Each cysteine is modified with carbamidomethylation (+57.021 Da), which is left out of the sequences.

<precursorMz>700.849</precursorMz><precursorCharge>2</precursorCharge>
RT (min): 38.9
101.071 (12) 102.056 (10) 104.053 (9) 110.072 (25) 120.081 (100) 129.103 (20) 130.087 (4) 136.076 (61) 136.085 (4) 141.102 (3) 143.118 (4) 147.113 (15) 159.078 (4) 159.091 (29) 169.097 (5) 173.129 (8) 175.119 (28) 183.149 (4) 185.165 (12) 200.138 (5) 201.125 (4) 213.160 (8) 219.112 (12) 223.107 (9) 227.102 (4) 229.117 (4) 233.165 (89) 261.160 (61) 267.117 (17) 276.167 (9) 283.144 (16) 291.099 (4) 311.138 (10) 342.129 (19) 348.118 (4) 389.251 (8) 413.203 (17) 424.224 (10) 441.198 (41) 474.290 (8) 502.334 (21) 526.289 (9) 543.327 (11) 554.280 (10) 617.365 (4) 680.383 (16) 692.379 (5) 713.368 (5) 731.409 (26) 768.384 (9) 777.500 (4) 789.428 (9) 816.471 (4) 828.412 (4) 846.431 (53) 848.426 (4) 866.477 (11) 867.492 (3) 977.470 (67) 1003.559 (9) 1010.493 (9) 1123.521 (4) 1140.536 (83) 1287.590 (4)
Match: LFYMDNDLITR - 0.99
Chemical formula: C63H97N15O19S
Calculated mass: 1399.6806 Da
Matched intensity: 60%
Protein match: 26S proteasome non-ATPase regulatory subunit 6 (PSMD6, Q15008)
Position in protein: 149-159
Taxon: Homo sapiens
Precursor neutral mass: 1399.683 Da
Fragment matches: {"immonium F": 120.081, "a2": 233.165, "y9": 1140.536, "y8": 977.470, "immonium Y": 136.076, "b2": 261.160, "y7": 846.431, "y1": 175.119, "y6": 731.409, "y4": 502.334, "int FY-CO": 283.144, "int FY": 311.138, "b3": 424.224, "y2": 276.167, "immonium M": 104.053, "y3": 389.251, "int DL-CO": 201.125, "int DL": 229.117, "y5": 617.365}

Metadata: This sample is of Homo sapiens origin. Conditions of this sample: run type: fraction series; strain: Hep3B; material: cells; health: hepatocellular carcinoma; method: Q Exactive, data-dependent LC-MS/MS; fraction: fraction 12. Fragmentation type: HCD.